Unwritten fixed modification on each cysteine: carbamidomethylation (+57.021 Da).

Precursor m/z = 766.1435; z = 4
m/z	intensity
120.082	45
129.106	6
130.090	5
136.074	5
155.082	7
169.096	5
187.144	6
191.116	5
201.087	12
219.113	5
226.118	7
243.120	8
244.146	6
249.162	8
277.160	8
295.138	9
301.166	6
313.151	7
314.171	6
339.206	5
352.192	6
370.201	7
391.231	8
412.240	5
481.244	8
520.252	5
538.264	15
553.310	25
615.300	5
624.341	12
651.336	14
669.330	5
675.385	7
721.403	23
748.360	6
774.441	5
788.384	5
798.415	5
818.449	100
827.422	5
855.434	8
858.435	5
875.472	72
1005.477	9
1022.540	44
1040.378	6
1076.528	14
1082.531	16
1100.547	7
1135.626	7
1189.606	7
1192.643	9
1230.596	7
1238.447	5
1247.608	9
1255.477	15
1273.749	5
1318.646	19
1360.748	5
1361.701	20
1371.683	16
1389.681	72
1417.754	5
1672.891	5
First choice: EAIYDRPPSAFAAPASGPAGLFGPPAPSPPR
Confidence: high, 99%
Monoisotopic mass: 3060.5458 Da | Backbone bonds with an ion: 17 of 30 | From protein: TEP1-F (Q8IT76) | Residues: 725-755 | Protein's organism: Ornithodoros moubata | Precursor neutral mass: 3060.545 Da | Order not shown by the fragments: E1-A2, Y4-R6, P7-A10, P14-S16, P18-A19, P27-R31
What each peak is: 553.310 [y5], 277.160 [y5++], 624.341 [y6], 721.403 [y7], 818.449 [y8], 875.472 [y9], 1022.540 [y10], 1135.626 [y11], 1192.643 [y12], 1360.748 [y14], 1417.754 [y15], 1672.891 [y18], 201.087 [b2], 314.171 [b3], 748.360 [b6], 1100.547 [b10], 1247.608 [b11], 1318.646 [b12], 1389.681 [b13], 352.192 [y3-NH3], 858.435 [y9-NH3], 1082.531 [b10-H2O], 1230.596 [b11-NH3], 615.300 [b11-H2O++], 1371.683 [b13-H2O], 155.082 [internal GP], 169.096 [internal AP], 191.116 [internal AF-CO], 219.113 [internal AF], 226.118 [internal GPA], 313.151 [internal PASG], 339.206 [internal PAGL], 481.244 [internal PASGPA], 120.082 [immonium F], 136.074 [immonium Y]

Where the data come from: Sample organism: Ornithodoros moubata. The sample: material: saliva; time: adult. Proteins were digested with trypsin. Note that the instrument was TripleTOF 6600.